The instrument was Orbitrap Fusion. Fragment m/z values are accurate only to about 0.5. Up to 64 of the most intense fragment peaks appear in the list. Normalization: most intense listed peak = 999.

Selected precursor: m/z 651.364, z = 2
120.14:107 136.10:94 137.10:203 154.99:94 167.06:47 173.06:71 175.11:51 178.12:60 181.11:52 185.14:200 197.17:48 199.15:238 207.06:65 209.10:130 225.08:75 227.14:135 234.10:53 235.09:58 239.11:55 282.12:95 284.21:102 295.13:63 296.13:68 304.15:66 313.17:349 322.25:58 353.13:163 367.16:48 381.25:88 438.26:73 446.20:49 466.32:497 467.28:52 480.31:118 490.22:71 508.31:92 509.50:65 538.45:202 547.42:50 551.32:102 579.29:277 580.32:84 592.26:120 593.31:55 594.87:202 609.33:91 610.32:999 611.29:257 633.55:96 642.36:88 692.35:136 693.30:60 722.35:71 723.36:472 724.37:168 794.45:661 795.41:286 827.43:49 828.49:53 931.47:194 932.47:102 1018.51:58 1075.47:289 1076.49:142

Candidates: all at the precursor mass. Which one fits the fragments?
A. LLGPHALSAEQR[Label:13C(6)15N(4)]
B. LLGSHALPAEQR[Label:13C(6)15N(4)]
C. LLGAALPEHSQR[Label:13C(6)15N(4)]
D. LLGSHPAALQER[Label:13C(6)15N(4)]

Candidate B. Per candidate, the matched b and y ions number 11 for A, 17 for B, 10 for C and 12 for D.

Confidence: 99%
Peaks accounted for: 167.06 y1-18; 185.14 y1; 199.15 a2; 209.10 b2-18; 227.14 b2; 284.21 b3; 295.13 y2-18; 296.13 y2-17; 313.17 y2; 353.13 b4-18 or y6-18^2; 466.32 y8^2; 480.31 a5; 490.22 b5-18; 508.31 b5; 538.45 y10^2; 551.32 a6; 579.29 b6; 580.32 b6+i; 592.26 y5-18; 594.87 y11^2; 610.32 y5; 611.29 y5+i; 642.36 parent-18^2; 692.35 b7; 693.30 b7+i; 723.36 y6; 724.37 y6+i; 794.45 y7; 795.41 y7+i; 931.47 y8; 932.47 y8+i; 1018.51 y9; 1075.47 y10; 1076.49 y10+i